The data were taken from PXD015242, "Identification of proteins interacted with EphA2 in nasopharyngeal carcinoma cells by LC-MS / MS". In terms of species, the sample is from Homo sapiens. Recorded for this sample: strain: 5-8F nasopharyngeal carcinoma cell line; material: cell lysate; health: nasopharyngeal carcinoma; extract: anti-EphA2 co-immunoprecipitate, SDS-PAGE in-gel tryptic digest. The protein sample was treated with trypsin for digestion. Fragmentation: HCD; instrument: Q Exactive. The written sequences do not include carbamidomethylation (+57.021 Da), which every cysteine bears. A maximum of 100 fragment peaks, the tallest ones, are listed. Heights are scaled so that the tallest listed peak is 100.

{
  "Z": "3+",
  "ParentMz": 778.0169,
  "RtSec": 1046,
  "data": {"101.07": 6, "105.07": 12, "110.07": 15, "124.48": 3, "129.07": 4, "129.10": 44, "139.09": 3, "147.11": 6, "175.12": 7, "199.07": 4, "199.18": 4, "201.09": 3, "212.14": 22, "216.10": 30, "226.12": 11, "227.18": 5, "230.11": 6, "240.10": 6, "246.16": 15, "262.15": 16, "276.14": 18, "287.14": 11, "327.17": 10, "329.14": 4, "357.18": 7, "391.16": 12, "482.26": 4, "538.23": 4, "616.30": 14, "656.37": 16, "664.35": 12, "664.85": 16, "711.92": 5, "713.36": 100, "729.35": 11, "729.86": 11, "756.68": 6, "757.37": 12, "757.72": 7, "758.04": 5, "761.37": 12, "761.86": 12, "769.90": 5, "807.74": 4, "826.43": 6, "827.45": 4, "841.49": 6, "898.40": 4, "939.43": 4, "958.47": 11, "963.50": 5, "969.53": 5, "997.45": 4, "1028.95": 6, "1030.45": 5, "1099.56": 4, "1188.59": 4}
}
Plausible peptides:
#1 M(+15.99)KDFGSEPQM(+15.99)ADHLPPQESR: secure
Molecular formula: C97H150N28O35S2 | Error: +1.2 ppm | Cleavages seen: 9 of 19 | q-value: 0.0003 | Source protein: YLP motif-containing protein 1 (YLPM1, P49750) | Organism: Homo sapiens
Assignments:
  175.12 y1
  262.15 y2
  616.30 y5
  713.36 y6
  357.18 y6 2+
  826.43 y7
  963.50 y8
  482.26 y8 2+
  1028.95 y18 2+
  276.14 b2
  391.16 b3
  538.23 b4
  212.14 b2-CH4SO
  327.17 b3-CH4SO
  898.40 b16-H2O 2+
  756.68 parent-CH4SO 3+
  101.07 imm(Q)
  110.07 imm(H)